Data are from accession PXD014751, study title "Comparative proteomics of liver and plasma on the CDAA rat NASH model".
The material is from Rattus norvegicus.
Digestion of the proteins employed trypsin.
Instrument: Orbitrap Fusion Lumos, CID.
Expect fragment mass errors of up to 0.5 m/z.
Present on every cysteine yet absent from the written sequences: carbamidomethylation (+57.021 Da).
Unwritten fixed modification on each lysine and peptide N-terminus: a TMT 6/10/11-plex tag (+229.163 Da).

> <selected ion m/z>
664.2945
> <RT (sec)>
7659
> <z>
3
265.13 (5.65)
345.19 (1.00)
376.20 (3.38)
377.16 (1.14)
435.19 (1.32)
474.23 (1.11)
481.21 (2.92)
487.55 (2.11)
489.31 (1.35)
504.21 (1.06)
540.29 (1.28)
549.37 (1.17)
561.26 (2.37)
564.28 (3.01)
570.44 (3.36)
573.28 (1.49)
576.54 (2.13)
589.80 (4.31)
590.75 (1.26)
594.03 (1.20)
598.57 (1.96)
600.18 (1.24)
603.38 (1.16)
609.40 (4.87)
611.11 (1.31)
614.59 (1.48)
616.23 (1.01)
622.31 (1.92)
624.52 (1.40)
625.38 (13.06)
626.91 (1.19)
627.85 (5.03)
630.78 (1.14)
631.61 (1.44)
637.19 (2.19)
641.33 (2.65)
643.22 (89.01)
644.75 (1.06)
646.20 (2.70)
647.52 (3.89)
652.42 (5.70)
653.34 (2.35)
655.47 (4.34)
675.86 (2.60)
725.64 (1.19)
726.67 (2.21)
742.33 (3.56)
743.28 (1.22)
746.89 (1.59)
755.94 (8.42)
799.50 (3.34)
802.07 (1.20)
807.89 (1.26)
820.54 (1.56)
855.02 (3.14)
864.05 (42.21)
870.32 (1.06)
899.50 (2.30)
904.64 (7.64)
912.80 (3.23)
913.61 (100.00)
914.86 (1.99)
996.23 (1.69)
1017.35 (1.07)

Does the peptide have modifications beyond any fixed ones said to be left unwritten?
Yes, specifically oxidation on M14.

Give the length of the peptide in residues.
Residue count: 14.

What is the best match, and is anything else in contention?
1. DYHTEVFQTCSEVM(ox), secure, 99%

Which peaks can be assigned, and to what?
265.13: y2, 481.21: y4, 641.33: y5, 561.26: b7^2, 625.38: b8^2, 675.86: b9^2, 755.94: b10^2, 799.50: b11^2, 864.05: b12^2, 913.61: b13^2, 376.20: y3-H2O, 377.16: y3-H2O isotope

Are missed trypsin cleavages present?
The peptide contains none.

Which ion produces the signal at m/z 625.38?
The ion b8^2 accounts for m/z 625.38: the first 8 residues (DYHTEVFQ), charge 2+.

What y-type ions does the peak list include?
y2, y4 and y5.